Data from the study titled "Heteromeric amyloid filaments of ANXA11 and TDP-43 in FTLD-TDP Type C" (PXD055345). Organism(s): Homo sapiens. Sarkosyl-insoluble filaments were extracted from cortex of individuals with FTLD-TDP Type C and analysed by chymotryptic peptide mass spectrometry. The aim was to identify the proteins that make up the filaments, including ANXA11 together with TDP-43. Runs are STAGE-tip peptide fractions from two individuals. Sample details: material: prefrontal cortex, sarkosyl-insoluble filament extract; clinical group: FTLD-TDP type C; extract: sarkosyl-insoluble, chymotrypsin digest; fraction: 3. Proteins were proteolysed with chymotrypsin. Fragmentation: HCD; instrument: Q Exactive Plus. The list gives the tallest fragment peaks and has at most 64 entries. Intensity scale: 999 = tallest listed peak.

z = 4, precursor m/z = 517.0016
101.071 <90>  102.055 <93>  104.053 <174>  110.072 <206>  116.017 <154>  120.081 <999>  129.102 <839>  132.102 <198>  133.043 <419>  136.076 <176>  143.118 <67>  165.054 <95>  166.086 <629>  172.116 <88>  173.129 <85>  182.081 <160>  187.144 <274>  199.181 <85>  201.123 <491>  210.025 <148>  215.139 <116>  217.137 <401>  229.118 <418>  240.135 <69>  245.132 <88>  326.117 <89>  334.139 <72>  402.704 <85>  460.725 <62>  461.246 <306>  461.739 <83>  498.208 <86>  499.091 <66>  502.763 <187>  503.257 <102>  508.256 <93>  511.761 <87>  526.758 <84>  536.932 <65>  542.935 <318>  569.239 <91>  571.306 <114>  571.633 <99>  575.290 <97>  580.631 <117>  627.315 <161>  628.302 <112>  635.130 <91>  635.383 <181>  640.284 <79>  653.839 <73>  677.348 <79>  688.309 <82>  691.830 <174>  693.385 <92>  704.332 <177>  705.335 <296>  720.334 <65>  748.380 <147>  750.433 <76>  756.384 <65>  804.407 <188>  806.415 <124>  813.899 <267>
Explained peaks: 166.09 -> y1, 326.12 -> y2, 245.13 -> b2, 575.29 -> b5, 756.38 -> b13++, 813.90 -> b14++, 542.94 -> b14+++, 580.63 -> b15+++, 498.21 -> y8-H2O++, 217.14 -> a2, 104.05 -> M immonium, 110.07 -> H immonium, 120.08 -> F immonium, 133.04 -> C(cam) immonium
Peptide call: MIKSDARLHKDDTDIC(+57.02)F
Confidence: 90%
PTMs: carbamidomethylation on C16 | Chemical formula: C87H141N25O29S2 | Theoretical neutral mass: 2063.9768 Da | Error: +0.2 ppm | Share of listed intensity explained: 35% | From protein: Ras-specific guanine nucleotide-releasing factor 2 (RASGRF2, O14827) | Location: 611-627 | Order not shown by the fragments: M1-I2, K3-D5, A6-T13